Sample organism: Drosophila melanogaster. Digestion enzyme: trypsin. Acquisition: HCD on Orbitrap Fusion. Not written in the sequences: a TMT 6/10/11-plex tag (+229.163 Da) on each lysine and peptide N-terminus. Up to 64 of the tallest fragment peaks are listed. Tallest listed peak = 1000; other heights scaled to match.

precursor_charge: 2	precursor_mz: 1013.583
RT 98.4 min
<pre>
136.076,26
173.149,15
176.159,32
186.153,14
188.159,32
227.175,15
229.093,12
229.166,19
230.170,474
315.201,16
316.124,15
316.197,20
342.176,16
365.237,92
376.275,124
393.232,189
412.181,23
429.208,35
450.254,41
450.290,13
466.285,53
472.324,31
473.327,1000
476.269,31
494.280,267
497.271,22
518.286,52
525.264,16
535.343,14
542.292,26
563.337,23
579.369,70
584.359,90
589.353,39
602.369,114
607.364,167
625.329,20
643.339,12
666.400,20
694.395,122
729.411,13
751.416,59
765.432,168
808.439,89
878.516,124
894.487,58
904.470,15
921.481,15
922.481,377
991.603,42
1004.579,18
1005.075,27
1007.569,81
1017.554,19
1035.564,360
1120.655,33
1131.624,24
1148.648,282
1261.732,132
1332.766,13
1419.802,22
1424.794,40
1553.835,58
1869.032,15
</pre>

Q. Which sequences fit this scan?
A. YTISGGNLIIYEPK [very strong, 99%]

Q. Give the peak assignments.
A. 136.076: imm. Y, 227.175: int. LI, 229.093: int. GGN, 230.170: intact tag, 316.124: int. SGGN, 342.176: int. GGNL, 365.237: a1, 376.275: y1, 393.232: b1, 466.285: a2, 473.327: y2, 476.269: b2-H2O, 494.280: b2, 579.369: a3, 584.359: y3-H2O, 589.353: b3-H2O, 602.369: y3, 607.364: b3, 666.400: a4, 694.395: b4, 751.416: b5, 765.432: y4, 808.439: b6, 878.516: y5, 894.487: a7, 904.470: b7-H2O, 922.481: b7, 991.603: y6, 1004.579: precursor-H2O^2, 1005.075: precursor-NH3^2, 1007.569: a8, 1017.554: b8-H2O, 1035.564: b8, 1120.655: a9, 1131.624: b9-NH3, 1148.648: b9, 1261.732: b10, 1332.766: y10, 1419.802: y11, 1424.794: b11, 1553.835: b12

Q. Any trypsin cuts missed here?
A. No.

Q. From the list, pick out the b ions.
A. b1, b2, b3, b4, b5, b6, b7, b8, b9, b10, b11 and b12.

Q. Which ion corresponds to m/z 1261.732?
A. The peak at m/z 1261.732 belongs to b10, i.e. the first 10 residues (YTISGGNLII), charge 1+.

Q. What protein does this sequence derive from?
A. Contactin (Cont, Q9VN14), residues 423 to 436 (other genes whose proteins hold it: 1).